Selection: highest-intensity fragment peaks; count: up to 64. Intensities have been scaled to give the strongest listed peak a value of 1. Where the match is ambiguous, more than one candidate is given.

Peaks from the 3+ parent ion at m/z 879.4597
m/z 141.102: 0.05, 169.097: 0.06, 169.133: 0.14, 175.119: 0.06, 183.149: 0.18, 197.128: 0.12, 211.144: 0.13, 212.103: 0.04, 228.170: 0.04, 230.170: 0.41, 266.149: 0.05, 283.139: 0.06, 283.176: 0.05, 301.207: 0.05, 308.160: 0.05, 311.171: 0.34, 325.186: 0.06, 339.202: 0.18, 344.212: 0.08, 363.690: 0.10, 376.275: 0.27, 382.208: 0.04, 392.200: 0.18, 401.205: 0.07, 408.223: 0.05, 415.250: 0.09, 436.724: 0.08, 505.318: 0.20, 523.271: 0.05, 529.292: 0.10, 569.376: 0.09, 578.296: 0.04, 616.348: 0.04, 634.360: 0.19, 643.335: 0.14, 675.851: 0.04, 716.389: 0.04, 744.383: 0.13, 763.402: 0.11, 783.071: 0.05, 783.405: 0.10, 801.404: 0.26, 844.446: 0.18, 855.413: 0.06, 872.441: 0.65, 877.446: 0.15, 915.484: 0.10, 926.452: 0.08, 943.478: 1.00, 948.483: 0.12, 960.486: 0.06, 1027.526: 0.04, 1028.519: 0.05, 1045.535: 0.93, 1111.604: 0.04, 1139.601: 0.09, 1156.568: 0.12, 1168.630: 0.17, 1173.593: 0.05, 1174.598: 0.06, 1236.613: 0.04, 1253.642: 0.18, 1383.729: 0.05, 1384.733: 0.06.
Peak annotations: 376.275 y1 +K(tmt), 505.318 y2 +E, 634.360 y3 +E, 763.402 y4 +E, 382.208 y4++, 877.446 y5 +N, 948.483 y6 +A, 1045.535 y7 +P, 523.271 y7++, 1173.593 y8 +Q, 1383.729 y10 +PL, 344.212 b1 +(tmt)-N, 415.250 b2 +A, 529.292 b3 +N, 643.335 b4 +N, 744.383 b5 +T, 801.404 b6 +G, 872.441 b7 +A, 943.478 b8 +A, 1139.601 b10 +PV, 1253.642 b11 +N, 616.348 y3-H2O, 1027.526 y7-H2O, 1156.568 y8-NH3, 578.296 y8-H2O++, 855.413 b7-NH3, 926.452 b8-NH3, 1236.613 b11-NH3, 716.389 a5, 844.446 a7, 915.484 a8, 1111.604 a10, 141.102 internal AP-CO, 169.097 internal AP, 169.133 internal PV-CO, 183.149 internal PL-CO, 197.128 internal PV, 211.144 internal PL, 212.103 internal NP, 283.139 internal PAN, 311.171 internal PVN, 325.186 internal NPL, 339.202 internal PLQ, 408.223 internal PVNP, 230.170 cleaved tag, 1174.598 y8 M+1, 1384.733 y10 M+1
Top candidate: (tmt)-NANNTGAAPVNPLQPANEEEK(tmt) (confident)
Molecular formula: C106[13C]8H184N30[15N]2O39; Error: -1.3 ppm; Explained intensity: 86%; Bonds covered: 18 of 20; Taxon: Drosophila melanogaster; Neutral mass: 2635.357 Da; Order not fixed by the main ion series: P9-V10, P12-L13

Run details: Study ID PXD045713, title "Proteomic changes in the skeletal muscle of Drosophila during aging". The biological source of the sample is Drosophila melanogaster. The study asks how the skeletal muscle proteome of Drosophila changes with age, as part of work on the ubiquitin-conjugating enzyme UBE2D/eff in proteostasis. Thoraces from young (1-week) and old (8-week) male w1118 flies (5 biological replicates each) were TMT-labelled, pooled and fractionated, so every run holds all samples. Sample conditions: run type: fraction series; strain: w1118; material: thorax (skeletal muscle), male; mixed conditions: age 1 week and 8 weeks; fraction: 7. For digestion, trypsin was used. Tandem mass spectra were obtained on Orbitrap Fusion by means of HCD fragmentation.